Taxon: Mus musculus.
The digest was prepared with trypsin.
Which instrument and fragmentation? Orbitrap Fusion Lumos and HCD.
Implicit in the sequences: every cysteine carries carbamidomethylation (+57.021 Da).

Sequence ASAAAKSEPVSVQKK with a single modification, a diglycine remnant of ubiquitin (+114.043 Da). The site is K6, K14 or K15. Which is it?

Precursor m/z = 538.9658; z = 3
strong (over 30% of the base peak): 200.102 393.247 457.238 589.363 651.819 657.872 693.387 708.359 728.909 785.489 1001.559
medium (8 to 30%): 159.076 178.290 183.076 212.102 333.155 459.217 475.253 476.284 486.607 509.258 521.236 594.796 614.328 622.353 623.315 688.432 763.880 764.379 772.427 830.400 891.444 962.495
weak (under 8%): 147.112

The peptide is ASAAAK(gg)SEPVSVQKK, with the modification on K6. It is K6, and not K14, that fits y(5) at 589.363, y(7) at 785.489 and y(9) at 1001.559. The assignment to K6 agrees with y(5) at 589.363, y(7) at 785.489 and y(9) at 1001.559, while the assignment to K15 does not.

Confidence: secure
Fragment ions: y(1) 147.112, y(5) 589.363, y(6) 688.432, y(7) 785.489, y(7)^2+ 393.247, y(9) 1001.559, y(10)^2+ 622.353, y(11)^2+ 657.872, y(12)^2+ 693.387, y(13)^2+ 728.909, y(14)^2+ 772.427, b(2) 159.076, b(6) 614.328, b(8) 830.400, b(3)-H2O 212.102, int(K(gg)SE) 459.217